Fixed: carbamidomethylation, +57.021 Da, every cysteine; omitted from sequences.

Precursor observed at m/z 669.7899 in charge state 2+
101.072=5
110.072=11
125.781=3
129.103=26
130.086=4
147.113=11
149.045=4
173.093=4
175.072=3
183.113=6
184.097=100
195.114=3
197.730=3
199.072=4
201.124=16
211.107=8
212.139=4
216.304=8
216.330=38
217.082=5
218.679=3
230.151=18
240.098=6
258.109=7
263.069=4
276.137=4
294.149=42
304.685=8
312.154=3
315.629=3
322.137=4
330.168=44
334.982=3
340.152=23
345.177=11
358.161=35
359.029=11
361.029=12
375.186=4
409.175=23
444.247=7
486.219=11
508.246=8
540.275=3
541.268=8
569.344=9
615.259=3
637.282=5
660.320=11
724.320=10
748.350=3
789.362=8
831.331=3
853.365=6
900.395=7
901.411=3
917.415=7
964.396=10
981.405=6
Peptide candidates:
#1 K[+100.0160]EQESEVDM[+15.9949]K (firm, 99%)
Modifications: succinylation on K1 and oxidation on M9; Precursor error: -0.3 ppm; Share of listed intensity explained: 54%; Organism: Mus musculus
Annotated peaks: 101.07 is immonium Q, 129.10 is y1-H2O, 130.09 is y1-NH3, 147.11 is y1, 201.12 is a1, 230.15 is y2-CH4SO, 276.14 is y2-H2O, 294.15 is y2, 330.17 is a2, 340.15 is b2-H2O, 345.18 is y3-CH4SO, 358.16 is b2, 409.18 is y3, 444.25 is y4-CH4SO, 486.22 is b3, 508.25 is y4, 615.26 is b4, 637.28 is y5, 660.32 is y6-CH4SO, 724.32 is y6, 789.36 is y7-CH4SO, 831.33 is b6, 853.37 is y7, 917.42 is y8-CH4SO, 964.40 is y8-NH3, 981.41 is y8

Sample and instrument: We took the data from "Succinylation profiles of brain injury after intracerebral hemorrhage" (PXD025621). Taxon: Mus musculus. Conditions of this sample: strain: C57BL/6; material: brain tissue; treatment: sham (saline injection); time: 3 days after surgery; extract: succinyllysine-enriched peptides. Digest: trypsin. Acquired on Q Exactive HF with HCD.